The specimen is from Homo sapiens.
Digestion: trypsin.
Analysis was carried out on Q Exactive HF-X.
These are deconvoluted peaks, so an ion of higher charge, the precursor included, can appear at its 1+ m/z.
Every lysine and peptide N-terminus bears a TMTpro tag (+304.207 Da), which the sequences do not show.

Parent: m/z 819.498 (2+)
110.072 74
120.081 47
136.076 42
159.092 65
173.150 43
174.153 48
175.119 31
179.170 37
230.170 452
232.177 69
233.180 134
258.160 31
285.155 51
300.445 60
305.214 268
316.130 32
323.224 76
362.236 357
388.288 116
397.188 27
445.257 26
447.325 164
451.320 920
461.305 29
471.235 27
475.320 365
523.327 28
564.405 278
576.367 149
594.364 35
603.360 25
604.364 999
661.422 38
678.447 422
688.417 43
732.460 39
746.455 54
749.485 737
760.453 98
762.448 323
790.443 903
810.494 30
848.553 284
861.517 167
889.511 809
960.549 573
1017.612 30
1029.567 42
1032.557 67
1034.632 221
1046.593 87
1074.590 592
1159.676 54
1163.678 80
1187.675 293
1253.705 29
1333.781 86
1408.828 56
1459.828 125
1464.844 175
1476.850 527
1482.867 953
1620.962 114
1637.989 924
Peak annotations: 159.092 is W immonium | 285.155 is int VAN | 305.214 is cleaved tag | 316.130 is int EW | 362.236 is b1 | 447.325 is a2 | 451.320 is y1 | 471.235 is int WVAN | 475.320 is b2 | 564.405 is y2 | 576.367 is a3 | 604.364 is b3 | 661.422 is y3-NH3 | 678.447 is y3 | 732.460 is y4-NH3 | 749.485 is y4 | 762.448 is a4 | 790.443 is b4 | 810.494 is prec-H2O(2+) | 848.553 is y5 | 861.517 is a5 | 889.511 is b5 | 960.549 is b6 | 1017.612 is y6-NH3 | 1034.632 is y6 | 1046.593 is a7 | 1074.590 is b7 | 1159.676 is a8 | 1163.678 is y7 | 1187.675 is b8 | 1637.989 is prec
Top hit: GLEWVANIK - 0.99
Chemical formula: C64[13C]14H126N14[15N]4O19 | Monoisotopic mass: 1636.9798 Da | Measured neutral mass: 1636.981 Da | Order not shown by the fragments: none